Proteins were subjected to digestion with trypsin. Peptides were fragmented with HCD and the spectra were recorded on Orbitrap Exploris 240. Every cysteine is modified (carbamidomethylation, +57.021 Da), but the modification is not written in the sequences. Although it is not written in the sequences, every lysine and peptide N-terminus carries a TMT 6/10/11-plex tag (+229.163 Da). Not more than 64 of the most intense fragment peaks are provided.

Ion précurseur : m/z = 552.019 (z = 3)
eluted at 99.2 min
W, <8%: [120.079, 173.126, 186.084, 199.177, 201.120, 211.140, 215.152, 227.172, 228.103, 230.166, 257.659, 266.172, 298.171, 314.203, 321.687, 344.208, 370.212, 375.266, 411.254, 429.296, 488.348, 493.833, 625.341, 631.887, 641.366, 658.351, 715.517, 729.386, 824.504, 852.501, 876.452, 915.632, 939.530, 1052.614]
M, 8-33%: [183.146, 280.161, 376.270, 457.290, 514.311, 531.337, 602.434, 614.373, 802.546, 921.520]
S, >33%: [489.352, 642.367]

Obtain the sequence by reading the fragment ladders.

Precursor m/z = 552.019, charge = 3+, neutral mass = 1653.035 Da.

The y series goes from the C-terminus, and its starting value is water plus a proton (19.018):
y1 376.270: +357.252 = K(+229.16)
y2 489.352: +113.082 = L/I
y3 602.434: +113.082 = L/I
y4 715.517: +113.083 = L/I
y5 802.546: +87.029 = S
y6 915.632: +113.086 = L/I
Interval from the last y ion to the full peptide (MH+): 738.41 = a gap that this step does not resolve

Stepping through the b ions from the N-terminus, beginning from a proton (1.007):
b(n) 344.208: +343.201 = perhaps N, or G + G, after taking off the terminal +229.16
b(n) 457.290: +113.082 = L/I
b(n) 514.311: +57.021 = G
b(n) 642.367: +128.056 = Q
b(n) 852.501: +210.134 = a gap (could be L/I + P, in either order)
b(n) 939.530: +87.029 = S
b(n) 1052.614: +113.084 = L/I
Last b ion to MH+ minus water: 583.42 = a gap that this step does not resolve

Between the cleavages of b 642.367 and y 915.632, by the precursor mass: 97.05 = P

Putting the steps together: [343.201 Da]LGQPLSLLLK. This is not a full sequence. Leu and Ile weigh the same, so both are written L.

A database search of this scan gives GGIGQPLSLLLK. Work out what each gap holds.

343.201: (+229.16)-GG, 343.206 by calculation
The peptide's calculated mass is 1653.059 Da.

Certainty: 99%
Explained peaks:
mz,ion
173.126,int LS-CO
183.146,int PL-CO
186.084,int GQ
199.177,int LL-CO
201.120,int LS
211.140,int PL
227.172,int LL
230.166,tag ion
280.161,int PLS-H2O
298.171,int PLS
314.203,int LSL
344.208,b2
376.270,y1
411.254,int PLSL
429.296,a3
457.290,b3
489.352,y2
514.311,b4
602.434,y3
614.373,a5
625.341,b5-NH3
642.367,b5
715.517,y4
802.546,y5
824.504,a7
852.501,b7
915.632,y6
921.520,b8-H2O
939.530,b8
1052.614,b9